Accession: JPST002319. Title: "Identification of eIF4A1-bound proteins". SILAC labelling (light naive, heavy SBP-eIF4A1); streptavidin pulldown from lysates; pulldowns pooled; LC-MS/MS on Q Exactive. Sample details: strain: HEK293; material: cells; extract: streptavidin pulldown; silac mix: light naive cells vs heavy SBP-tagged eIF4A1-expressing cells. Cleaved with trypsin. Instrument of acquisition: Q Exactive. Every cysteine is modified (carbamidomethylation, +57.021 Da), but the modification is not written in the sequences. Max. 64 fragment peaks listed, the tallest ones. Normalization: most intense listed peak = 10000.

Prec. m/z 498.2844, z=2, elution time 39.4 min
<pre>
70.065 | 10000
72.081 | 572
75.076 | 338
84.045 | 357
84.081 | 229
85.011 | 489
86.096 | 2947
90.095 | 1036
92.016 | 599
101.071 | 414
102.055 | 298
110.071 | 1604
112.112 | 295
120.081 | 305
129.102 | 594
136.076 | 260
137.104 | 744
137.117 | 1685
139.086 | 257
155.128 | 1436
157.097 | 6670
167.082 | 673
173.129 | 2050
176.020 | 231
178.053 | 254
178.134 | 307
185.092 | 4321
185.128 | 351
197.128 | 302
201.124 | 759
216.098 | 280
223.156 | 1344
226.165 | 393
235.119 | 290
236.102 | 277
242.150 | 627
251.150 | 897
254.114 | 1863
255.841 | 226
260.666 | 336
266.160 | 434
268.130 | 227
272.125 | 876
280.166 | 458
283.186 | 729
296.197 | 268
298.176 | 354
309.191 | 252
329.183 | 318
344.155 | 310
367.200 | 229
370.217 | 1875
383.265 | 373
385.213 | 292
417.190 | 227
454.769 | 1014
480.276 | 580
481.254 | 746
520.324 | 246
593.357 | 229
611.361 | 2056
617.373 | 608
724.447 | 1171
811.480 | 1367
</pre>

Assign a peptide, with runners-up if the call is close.
1. SPSLLQSGAK(+8) - very high

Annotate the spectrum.
70.065 is immonium P, 84.045 is immonium Q-NH3, 86.096 is immonium L/I, 101.071 is immonium Q, 137.117 is y(1)-H2O, 155.128 is y(1), 157.097 is a(2), 167.082 is b(2)-H2O, 173.129 is internal SL-CO, 185.092 is b(2), 201.124 is internal SL, 216.098 is internal QS, 226.165 is y(2), 242.150 is internal LQ, 254.114 is b(3)-H2O, 266.160 is y(3)-NH3, 272.125 is b(3), 280.166 is internal PSL-H2O, 283.186 is y(3), 298.176 is internal PSL, 329.183 is internal LQS, 344.155 is internal QSGA, 367.200 is b(4)-H2O, 370.217 is y(4), 385.213 is b(4), 454.769 is y(9) 2+, 481.254 is y(5)-NH3, 593.357 is y(6)-H2O, 611.361 is y(6), 724.447 is y(7), 811.480 is y(8)

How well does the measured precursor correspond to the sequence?
Calculated m/z 498.2842 implies an error of +0.4 ppm.